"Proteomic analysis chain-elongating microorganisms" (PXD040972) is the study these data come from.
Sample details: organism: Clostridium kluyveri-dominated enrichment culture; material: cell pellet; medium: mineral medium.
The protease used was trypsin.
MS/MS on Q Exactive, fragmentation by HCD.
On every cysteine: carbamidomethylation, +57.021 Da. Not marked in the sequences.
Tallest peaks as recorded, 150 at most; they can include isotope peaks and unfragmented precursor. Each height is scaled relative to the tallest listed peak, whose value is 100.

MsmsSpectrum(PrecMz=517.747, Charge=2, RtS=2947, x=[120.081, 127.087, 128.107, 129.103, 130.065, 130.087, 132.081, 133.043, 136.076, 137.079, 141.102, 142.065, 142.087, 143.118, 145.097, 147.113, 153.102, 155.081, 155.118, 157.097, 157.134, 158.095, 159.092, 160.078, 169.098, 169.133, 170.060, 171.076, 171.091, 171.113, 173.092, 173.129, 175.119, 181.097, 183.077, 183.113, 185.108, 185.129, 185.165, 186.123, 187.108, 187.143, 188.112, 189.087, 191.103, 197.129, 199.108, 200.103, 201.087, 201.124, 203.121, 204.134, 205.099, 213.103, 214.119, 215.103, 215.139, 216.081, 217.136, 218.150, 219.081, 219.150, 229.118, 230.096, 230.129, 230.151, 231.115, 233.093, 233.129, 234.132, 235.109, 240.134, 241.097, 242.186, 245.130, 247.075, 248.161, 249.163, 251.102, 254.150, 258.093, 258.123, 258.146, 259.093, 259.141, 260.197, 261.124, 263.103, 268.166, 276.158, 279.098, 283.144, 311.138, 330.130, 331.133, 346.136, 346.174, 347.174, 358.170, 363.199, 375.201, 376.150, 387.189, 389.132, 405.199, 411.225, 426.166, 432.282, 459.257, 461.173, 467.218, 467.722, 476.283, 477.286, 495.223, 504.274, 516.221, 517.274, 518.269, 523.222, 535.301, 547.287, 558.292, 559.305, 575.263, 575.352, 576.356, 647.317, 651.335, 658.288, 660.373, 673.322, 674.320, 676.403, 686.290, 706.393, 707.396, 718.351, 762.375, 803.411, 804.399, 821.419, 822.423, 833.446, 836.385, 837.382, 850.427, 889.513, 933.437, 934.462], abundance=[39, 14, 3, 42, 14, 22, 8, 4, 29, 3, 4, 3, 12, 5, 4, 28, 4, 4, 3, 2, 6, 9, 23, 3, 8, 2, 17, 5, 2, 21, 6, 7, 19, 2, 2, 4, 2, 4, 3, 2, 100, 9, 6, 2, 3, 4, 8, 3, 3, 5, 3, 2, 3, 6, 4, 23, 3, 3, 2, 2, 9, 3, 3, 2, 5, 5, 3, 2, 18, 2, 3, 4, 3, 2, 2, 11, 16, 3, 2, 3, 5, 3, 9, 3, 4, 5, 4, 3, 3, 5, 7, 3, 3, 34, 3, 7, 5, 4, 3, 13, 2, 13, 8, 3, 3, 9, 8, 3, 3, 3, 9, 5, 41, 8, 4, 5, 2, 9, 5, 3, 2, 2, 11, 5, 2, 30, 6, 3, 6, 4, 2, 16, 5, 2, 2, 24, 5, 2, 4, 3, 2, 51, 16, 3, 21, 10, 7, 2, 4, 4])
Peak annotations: immonium F (120.081), y1-H2O (129.103), y1-NH3 (130.087), immonium Y (136.076), immonium Y iso1 (137.079), y1 (147.113), a2 (171.113), b2-H2O (181.097), b2 (199.108), y2-H2O (230.151), y2 (248.161), y2 iso1 (249.163), internal PYD (376.150), y3 (411.225), internal YDF (426.166), y7²⁺ (467.218), y7²⁺ iso1 (467.722), internal PYDF (523.222), y4 (558.292), y5 (673.322), y5 iso1 (674.320), y6 (836.385), y6 iso1 (837.382), y7 (933.437)
Putative peptide: TPYDFYTK, 99%
Modifications: none; Share of listed intensity explained: 27%; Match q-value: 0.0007; Stretches of unproven order: none